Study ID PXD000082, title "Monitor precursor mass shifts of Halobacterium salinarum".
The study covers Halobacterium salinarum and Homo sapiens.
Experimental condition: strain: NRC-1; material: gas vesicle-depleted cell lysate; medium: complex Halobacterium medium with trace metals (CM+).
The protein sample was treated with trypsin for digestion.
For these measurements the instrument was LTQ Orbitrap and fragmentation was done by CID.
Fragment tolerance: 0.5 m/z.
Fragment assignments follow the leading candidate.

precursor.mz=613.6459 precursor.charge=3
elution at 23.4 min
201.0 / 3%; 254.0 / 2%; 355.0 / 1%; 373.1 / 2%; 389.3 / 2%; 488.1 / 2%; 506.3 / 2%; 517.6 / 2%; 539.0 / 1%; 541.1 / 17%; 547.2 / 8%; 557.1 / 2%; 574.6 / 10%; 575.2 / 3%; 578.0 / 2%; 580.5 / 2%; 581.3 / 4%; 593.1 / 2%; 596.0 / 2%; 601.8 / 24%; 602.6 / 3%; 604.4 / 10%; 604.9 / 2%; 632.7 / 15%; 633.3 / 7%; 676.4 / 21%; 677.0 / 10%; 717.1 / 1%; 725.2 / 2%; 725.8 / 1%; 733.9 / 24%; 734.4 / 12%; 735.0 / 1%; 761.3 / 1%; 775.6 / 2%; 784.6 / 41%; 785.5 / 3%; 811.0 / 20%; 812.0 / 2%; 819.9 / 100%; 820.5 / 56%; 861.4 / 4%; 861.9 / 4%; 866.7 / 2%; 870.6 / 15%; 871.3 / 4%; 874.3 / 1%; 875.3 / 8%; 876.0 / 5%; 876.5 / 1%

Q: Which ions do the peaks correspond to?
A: 506.3 y8²⁺, 676.4 y12²⁺, 733.9 y13²⁺, 784.6 y14²⁺, 819.9 y15²⁺, 870.6 y16²⁺, 775.6 y14-H2O²⁺, 811.0 y15-H2O²⁺, 547.2 y9-H2O²⁺ or y15³⁺

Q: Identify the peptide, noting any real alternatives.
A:
* VTATDSGPVHLEQDITR [99%]